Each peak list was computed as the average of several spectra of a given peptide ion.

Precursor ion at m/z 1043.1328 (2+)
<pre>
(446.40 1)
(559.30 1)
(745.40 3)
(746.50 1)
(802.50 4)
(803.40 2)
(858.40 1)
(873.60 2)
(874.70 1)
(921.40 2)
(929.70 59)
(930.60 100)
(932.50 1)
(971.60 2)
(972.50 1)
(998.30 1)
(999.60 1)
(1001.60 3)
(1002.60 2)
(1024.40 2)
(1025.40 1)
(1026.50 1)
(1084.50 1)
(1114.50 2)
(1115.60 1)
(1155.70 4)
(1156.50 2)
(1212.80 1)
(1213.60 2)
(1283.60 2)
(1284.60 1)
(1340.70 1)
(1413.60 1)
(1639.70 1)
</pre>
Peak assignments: y5 559.30, y7 +GW 802.50, y8 +A 873.60, y9 +G 930.60, y10 +A 1001.60, y11 +L 1114.50, y12 +V 1213.60, y19^2 929.70, b10 971.60, b12 +LA 1155.70, b14 +GA 1283.60, y7+i 803.40, y8+i 874.70, b10+i 972.50, y10+i 1002.60, y11+i 1115.60, b12+i 1156.50, b14+i 1284.60
Candidate sequences:
- LLPPPAALVVLAGAGWIALSR, 99%
Mods: none
Formula: C100H165N25O23
Monoisotopic mass: 2084.2510 Da
Intensity explained: 90%
Backbone bonds with an ion: 8 of 20
Taxon: Rattus norvegicus
Order not shown by the fragments: P3-V9, G15-W16, I17-R21

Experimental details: Sample organism: Rattus norvegicus. Fragmentation: CID. Fragment m/z values are accurate only to about 0.5.